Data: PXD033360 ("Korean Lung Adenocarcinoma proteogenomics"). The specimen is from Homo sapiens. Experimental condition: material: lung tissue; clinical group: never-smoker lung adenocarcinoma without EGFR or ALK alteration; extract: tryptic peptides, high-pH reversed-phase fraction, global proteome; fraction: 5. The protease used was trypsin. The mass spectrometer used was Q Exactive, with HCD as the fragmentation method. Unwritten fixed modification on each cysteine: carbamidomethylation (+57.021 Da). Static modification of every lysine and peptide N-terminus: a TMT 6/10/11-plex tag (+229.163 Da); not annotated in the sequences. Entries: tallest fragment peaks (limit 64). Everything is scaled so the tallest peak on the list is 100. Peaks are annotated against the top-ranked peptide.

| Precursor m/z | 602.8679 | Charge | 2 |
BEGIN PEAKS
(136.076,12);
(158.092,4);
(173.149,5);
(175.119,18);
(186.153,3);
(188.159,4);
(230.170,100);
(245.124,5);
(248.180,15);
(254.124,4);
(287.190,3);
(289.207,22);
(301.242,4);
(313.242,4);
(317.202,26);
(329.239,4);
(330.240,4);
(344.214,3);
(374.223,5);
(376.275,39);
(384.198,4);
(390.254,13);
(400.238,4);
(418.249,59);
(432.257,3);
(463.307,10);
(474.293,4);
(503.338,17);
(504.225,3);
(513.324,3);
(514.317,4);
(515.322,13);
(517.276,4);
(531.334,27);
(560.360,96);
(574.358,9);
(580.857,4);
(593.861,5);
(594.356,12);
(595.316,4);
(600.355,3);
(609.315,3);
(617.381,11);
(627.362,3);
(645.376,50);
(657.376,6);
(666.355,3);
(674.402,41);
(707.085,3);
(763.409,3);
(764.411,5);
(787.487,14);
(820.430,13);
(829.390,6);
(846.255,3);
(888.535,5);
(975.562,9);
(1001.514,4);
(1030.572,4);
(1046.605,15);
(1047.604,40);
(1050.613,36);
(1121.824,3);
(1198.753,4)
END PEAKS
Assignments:
m/z 230.170: intact tag
m/z 560.360: y3
m/z 418.249: b2
m/z 645.376: b4
m/z 674.402: y4
m/z 376.275: y1
m/z 531.334: b3
m/z 317.202: b1
m/z 289.207: a1
m/z 503.338: a3
m/z 787.487: y5
m/z 390.254: a2
m/z 594.356: p-NH3^2
m/z 617.381: a4
m/z 463.307: y2
m/z 657.376: y4-NH3
m/z 593.861: p-H2O^2
m/z 888.535: y6
m/z 400.238: b2-H2O
m/z 627.362: b4-H2O
m/z 513.324: b3-H2O
Peptide call: STINPSK
Probability: 99%
Next best: none in contention
Elemental formula: C47[13C]8H95N11[15N]2O16
Error: -1.4 ppm
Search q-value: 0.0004
Source protein: Nucleolar GTP-binding protein 2 (GNL2, Q13823)
Neutral mass: 1203.721 Da
Residues whose order the peaks leave open: none